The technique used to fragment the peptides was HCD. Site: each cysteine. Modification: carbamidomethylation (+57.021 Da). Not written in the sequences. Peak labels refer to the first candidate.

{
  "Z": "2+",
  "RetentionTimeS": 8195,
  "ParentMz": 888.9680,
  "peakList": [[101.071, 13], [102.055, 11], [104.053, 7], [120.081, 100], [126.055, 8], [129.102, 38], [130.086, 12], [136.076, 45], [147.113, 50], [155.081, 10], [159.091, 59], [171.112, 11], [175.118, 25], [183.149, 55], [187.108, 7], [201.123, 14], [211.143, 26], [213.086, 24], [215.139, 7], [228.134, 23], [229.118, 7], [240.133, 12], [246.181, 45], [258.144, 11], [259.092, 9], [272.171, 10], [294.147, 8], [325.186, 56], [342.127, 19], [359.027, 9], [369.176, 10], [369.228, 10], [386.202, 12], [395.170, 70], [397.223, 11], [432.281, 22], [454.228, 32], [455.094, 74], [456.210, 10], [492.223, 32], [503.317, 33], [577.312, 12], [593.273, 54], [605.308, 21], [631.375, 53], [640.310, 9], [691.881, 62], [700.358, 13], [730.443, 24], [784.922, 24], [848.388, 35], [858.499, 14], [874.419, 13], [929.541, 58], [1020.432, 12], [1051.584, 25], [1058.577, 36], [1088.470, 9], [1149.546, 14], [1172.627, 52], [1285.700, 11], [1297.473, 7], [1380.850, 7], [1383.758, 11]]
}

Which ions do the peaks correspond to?
101.071 imm Q; 102.055 imm E; 129.102 y1-H2O; 130.086 y1-NH3; 147.113 y1; 159.091 imm W; 183.149 PL-CO internal; 187.108 SV internal; 211.143 PL internal; 228.134 LN internal; 240.133 ASV-H2O internal; 246.181 y2; 258.144 ASV internal; 325.186 PLN internal; 386.202 VQAS internal; 395.170 b3; 397.223 WPL internal; 432.281 y4; 454.228 PLNE internal; 492.223 b4; 503.317 y5; 577.312 a5; 605.308 b5; 631.375 y6; 691.881 y13^2+; 730.443 y7; 784.922 y14^2+; 848.388 b7; 858.499 y8; 929.541 y9; 1058.577 y10; 1172.627 y11; 1285.700 y12

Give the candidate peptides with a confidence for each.
[Gln->pyro-Glu]-QPWPLNEAQVQASVVK
Assignment confidence: high
Not ruled out: n/a